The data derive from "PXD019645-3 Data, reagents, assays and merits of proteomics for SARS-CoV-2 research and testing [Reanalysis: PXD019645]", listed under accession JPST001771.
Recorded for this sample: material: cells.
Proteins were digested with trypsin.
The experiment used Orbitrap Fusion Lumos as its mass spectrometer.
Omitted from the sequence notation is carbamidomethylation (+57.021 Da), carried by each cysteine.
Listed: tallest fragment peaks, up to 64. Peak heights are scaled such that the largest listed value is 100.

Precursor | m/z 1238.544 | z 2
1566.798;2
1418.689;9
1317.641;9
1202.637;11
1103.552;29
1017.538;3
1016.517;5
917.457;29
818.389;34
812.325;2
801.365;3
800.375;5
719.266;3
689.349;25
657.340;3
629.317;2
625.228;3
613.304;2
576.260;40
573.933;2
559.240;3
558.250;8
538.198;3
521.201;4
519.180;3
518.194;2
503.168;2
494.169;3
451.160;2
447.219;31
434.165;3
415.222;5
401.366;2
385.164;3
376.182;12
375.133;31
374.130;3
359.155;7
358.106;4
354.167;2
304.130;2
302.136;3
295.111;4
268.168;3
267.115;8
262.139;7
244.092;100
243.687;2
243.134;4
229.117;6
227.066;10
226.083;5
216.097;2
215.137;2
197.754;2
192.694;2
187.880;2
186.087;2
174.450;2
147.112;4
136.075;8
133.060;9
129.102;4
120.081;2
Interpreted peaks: 147.11 [y1+] | 262.14 [y2+] | 376.18 [y3+] | 447.22 [y4+] | 576.26 [y5+] | 689.35 [y6+] | 818.39 [y7+] | 917.46 [y8+] | 1016.52 [y9+] | 1103.55 [y10+] | 1202.64 [y11+] | 1317.64 [y12+] | 1418.69 [y13+] | 244.09 [b2+] | 375.13 [b3+] | 538.20 [b4+] | 625.23 [b5+] | 129.10 [y1-H2O+] | 359.16 [y3-NH3+] | 558.25 [y5-H2O+] | 559.24 [y5-NH3+] | 800.38 [y7-H2O+] | 801.37 [y7-NH3+] | 226.08 [b2-H2O+] | 227.07 [b2-NH3+] | 358.11 [b3-NH3+] | 216.10 [a2+] | 186.09 [int. AN] | 215.14 [int. EI-CO] | 229.12 [int. VE] | 243.13 [int. EI] | 267.12 [int. MY-CO] | 295.11 [int. MY] | 302.14 [int. DVS] | 374.13 [int. SDGN] | 434.17 [int. DGNF] | 120.08 [immonium F] | 136.08 [immonium Y]
Candidate: DQMYSDGNFTDVSVVEIEANDK, 99%
Mods: none
Monoisotopic mass: 2475.0748 Da
Intensity explained: 87%
Bond coverage: 17 of 21
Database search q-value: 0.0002
Observed mass: 2475.073 Da
Order not fixed by the main ion series: D1-Q2, D6-F9